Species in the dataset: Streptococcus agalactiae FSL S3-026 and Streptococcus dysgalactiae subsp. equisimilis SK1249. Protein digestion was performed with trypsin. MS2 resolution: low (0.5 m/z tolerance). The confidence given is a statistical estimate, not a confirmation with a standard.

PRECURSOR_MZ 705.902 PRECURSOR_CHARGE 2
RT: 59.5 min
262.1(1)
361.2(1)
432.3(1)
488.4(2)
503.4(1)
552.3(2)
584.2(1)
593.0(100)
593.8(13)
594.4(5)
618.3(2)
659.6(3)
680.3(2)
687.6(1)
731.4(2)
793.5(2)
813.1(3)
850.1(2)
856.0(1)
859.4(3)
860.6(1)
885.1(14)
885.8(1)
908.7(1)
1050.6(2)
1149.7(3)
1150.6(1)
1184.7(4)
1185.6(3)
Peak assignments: 262.1 y2 +SR, 361.2 y3 +V, 432.3 y4 +A, 859.4 y8, 1184.7 y11 +PEV, 593.0 y11(2+), 552.3 b5, 793.5 b7 +QL, 1050.6 b10 +DAA, 1149.7 b11 +V, 860.6 y8 isotope, 1150.6 b11 isotope, 1185.6 y11 isotope
What it could be:
1. LLPEVQLDAAVSR (0.99)
Molecular formula: C62H107N17O20
Calculated mass: 1409.7878 Da
Matched intensity: 70%
Bonds covered: 6 of 12
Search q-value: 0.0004
Precursor neutral mass: 1409.789 Da